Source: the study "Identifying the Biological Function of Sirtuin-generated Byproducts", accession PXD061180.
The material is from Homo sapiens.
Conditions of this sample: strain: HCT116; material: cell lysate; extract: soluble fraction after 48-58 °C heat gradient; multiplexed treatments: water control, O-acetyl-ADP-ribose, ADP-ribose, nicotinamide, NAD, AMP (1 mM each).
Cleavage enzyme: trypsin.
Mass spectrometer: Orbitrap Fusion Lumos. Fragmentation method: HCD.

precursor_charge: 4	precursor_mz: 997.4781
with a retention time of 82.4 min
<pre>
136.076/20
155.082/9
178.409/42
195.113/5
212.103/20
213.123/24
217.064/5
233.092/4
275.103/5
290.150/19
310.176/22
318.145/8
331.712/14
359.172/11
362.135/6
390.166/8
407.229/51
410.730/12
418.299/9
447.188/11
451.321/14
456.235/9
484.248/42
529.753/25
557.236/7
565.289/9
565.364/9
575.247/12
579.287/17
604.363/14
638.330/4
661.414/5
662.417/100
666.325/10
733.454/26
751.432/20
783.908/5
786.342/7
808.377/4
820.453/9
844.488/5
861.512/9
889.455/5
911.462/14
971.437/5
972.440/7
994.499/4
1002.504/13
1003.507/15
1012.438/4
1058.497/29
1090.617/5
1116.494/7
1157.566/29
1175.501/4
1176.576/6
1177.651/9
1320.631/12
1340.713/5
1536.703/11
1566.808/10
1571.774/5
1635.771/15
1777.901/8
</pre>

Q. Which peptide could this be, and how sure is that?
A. [+304.2071]-IGEFC[+57.0215]M[+15.9949]VYSEVPNFSEPNPEYSTQQAPNK[+304.2071]
P(correct): 0.99
Alternative assignments: none close

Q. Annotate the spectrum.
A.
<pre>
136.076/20 immonium Y
155.082/9 ?
178.409/42 ?
195.113/5 ?
212.103/20 int(PN)
213.123/24 ?
217.064/5 ?
233.092/4 ?
275.103/5 ?
290.150/19 ?
310.176/22 ?
318.145/8 ?
331.712/14 y3^2
359.172/11 int(PNF)
362.135/6 ?
390.166/8 int(PEY)
407.229/51 ?
410.730/12 ?
418.299/9 b1
447.188/11 ?
451.321/14 y1
456.235/9 ?
484.248/42 ?
529.753/25 ?
557.236/7 ?
565.289/9 ?
565.364/9 y2
575.247/12 int(PNFSE)
579.287/17 ?
604.363/14 b3
638.330/4 ?
661.414/5 ?
662.417/100 y3
666.325/10 ?
733.454/26 y4
751.432/20 b4
783.908/5 y11^2
786.342/7 ?
808.377/4 ?
820.453/9 ?
844.488/5 y5-NH3
861.512/9 y5
889.455/5 y13^2
911.462/14 b5
971.437/5 ?
972.440/7 ?
994.499/4 b6-CH4SO
1002.504/13 ?
1003.507/15 ?
1012.438/4 ?
1058.497/29 b6
1090.617/5 y7
1116.494/7 ?
1157.566/29 b7
1175.501/4 ?
1176.576/6 y18^2
1177.651/9 y8
1320.631/12 b8
1340.713/5 y9
1536.703/11 b10
1566.808/10 y11
1571.774/5 b11-CH4SO
1635.771/15 b11
1777.901/8 y13
</pre>

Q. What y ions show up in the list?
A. y1, y2, y3, y4, y5, y7, y8, y9, y11, y13 and y18.

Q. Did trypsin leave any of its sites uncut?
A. No, none.

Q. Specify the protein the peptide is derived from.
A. SOSS complex subunit B1 (NABP2, Q9BQ15), residues 95 to 123.

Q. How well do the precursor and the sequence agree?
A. The error is -4.2 ppm relative to the theoretical m/z of 997.4823.